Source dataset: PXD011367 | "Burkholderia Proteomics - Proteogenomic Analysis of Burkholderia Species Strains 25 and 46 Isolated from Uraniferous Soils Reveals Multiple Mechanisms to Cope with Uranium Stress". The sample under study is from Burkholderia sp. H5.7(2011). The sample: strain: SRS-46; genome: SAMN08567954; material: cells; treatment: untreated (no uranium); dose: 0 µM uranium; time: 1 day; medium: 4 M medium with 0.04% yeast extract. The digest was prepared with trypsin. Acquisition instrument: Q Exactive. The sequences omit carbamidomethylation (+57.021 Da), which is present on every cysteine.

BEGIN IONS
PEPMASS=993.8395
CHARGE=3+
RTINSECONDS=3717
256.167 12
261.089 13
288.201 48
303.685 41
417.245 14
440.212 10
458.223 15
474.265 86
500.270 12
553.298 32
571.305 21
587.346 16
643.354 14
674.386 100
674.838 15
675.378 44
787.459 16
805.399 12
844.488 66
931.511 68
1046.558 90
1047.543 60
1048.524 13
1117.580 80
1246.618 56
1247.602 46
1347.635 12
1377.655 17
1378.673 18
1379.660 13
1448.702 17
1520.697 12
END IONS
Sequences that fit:
1. AALDSIAYQSLDVLAAMEADSGISIGELR (very strong)
Mass error: +2.0 ppm
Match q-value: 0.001
Protein match: Glycerol kinase (glpK, A0A106IA74)
Observed mass: 2978.497 Da
Matched peaks:
256.167 b3
261.089 ME internal
288.201 y2
417.245 y3
440.212 b5-H2O
458.223 b5
474.265 y4
553.298 b6-H2O
571.305 b6
587.346 y5
674.386 y6
787.459 y7
805.399 b8
844.488 y8
931.511 y9
1046.558 y10
1117.580 y11
1246.618 y12
1377.655 y13
1448.702 y14